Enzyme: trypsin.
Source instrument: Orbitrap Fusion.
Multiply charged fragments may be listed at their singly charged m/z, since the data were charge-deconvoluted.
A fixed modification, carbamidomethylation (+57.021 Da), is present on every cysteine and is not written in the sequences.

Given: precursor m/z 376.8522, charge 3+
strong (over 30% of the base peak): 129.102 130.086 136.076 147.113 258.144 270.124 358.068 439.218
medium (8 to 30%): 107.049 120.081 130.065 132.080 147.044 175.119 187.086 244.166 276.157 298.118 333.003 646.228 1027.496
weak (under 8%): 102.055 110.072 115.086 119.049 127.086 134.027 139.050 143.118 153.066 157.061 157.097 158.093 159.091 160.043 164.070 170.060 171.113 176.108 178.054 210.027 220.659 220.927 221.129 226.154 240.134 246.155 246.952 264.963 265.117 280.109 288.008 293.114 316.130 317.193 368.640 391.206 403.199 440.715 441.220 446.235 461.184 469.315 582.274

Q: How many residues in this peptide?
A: Residues: 9.

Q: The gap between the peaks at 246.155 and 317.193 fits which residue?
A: It works out to 71.038, which fits alanine (A) (residue mass 71.037).

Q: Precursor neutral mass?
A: The m/z less the proton mass (1.00728), all multiplied by 3, is 1127.535 Da.

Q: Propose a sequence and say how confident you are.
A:
- TFRYDEAAR: 0.99

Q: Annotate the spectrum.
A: 175.119 (y1); 246.155 (y2); 317.193 (y3); 446.235 (y4); 440.715 (y7^2); 1027.496 (y8); 158.093 (y1-NH3); 221.129 (a2); 102.055 (Imm-E); 120.081 (Imm-F); 136.076 (Imm-Y)

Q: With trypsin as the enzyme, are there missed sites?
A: It contains 1, located after R3.